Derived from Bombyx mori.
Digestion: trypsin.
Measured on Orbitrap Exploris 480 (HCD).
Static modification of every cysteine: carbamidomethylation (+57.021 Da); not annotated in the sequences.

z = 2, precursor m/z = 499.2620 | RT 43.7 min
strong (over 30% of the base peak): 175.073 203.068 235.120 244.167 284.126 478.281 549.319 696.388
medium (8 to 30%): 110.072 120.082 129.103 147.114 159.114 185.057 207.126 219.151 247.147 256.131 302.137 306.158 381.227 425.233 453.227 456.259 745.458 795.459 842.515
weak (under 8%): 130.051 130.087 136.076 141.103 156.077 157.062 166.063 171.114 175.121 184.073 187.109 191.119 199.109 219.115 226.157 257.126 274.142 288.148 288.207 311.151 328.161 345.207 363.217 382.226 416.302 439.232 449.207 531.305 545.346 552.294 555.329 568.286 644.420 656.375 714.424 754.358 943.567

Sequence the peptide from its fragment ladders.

The neutral mass calculated from the precursor m/z 499.2620 and charge 2+ is 996.509 Da.

Reading from the C-terminal end, the y series starts at water plus a proton (19.018):
y1 147.114: +128.096 = K
y2 244.167: +97.053 = P
y3 381.227: +137.060 = H
y4 478.281: +97.054 = P
y5 549.319: +71.038 = A
y6 696.388: +147.069 = F
y7 795.459: +99.071 = V
MH+ minus the last y ion: 202.06 = tentatively A + M, or D + S, order unknown

Series: b; read from: N-terminus; start: a proton (1.007):
b2 203.068: +202.061 = tentatively A + M, or D + S, order unknown
b3 302.137: +99.069 = V
b4 449.207: +147.070 = F
b 754.358: +305.151 = a gap, not read here
From the final b ion to the full peptide (MH+, water subtracted): 225.15 = tentatively K + P, order unknown

Partial sequence: {202.061}VFAPHPK.

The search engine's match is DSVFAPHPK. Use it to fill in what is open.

202.061: DS, 202.059 by calculation
Whole peptide: calculated 996.503 Da, measured 996.509.

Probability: 99%
Peaks accounted for:
147.114  y1
244.167  y2
381.227  y3
478.281  y4
549.319  y5
696.388  y6
795.459  y7
203.068  b2
302.137  b3
449.207  b4
754.358  b7
129.103  y1-H2O
130.087  y1-NH3
226.157  y2-H2O
363.217  y3-H2O
185.057  b2-H2O
284.126  b3-H2O
175.073  a2
274.142  a3
159.114  int. SV-CO
187.109  int. SV
191.119  int. FA-CO
207.126  int. PH-CO
219.115  int. FA
219.151  int. VF-CO
235.120  int. PH
247.147  int. VF
306.158  int. APH
453.227  int. FAPH
110.072  imm H
120.082  imm F
Probable co-eluting peptide: KAANAVTPTVELRK, 3+, precursor 499.96. Ions: y3 416.302, b5 456.259, y4 545.346, b6 555.329, b7 656.375, y6 745.458, y7 842.515, y8 943.567